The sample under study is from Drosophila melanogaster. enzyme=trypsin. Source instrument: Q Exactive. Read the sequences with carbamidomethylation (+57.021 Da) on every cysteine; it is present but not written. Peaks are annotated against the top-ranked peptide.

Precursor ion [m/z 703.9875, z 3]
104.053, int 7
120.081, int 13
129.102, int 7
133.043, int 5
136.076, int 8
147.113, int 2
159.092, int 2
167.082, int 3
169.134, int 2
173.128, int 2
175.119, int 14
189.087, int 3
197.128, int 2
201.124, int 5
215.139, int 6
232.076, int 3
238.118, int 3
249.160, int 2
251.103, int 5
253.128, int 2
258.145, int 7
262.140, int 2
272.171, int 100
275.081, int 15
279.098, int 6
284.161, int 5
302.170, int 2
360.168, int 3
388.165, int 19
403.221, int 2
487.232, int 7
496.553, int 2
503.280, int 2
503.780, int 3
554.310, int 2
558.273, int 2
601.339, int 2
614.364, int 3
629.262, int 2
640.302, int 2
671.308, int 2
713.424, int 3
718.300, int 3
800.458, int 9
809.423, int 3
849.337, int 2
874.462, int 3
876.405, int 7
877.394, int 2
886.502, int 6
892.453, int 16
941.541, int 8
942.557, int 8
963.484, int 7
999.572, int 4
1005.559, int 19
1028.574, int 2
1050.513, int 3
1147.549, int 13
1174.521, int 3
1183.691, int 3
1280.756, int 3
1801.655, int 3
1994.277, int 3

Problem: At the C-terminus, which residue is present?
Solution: Arginine, i.e. R.

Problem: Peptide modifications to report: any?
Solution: The answer is no.

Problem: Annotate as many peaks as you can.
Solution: 175.119 y1 +R | 272.171 y2 +P | 892.453 y8 | 963.484 y9 +A | 1050.513 y10 +S | 275.081 b2 +CN | 388.165 b3 +I | 487.232 b4 +V | 558.273 b5 +A | 718.300 b6 +C | 849.337 b7 +M | 133.043 a1 | 360.168 a3 | 197.128 internal TI-H2O | 215.139 internal TI | 232.076 internal AC | 104.053 immonium M | 120.081 immonium F

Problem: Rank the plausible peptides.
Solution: CNIVACMNPSAGSFTIDPR
P(correct): 99%
Alternatives: nothing close

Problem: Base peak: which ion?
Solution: The identity of the m/z 272.171 peak is y2: the last 2 residues (PR), charge 1+.

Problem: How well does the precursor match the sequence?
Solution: -1.7 ppm, based on a calculated m/z of 703.9887.

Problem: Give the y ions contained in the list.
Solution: y1, y2, y8, y9 and y10.

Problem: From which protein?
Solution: Male fertility factor kl5 (kl-5, Q5LJN5), residues 2658 to 2676.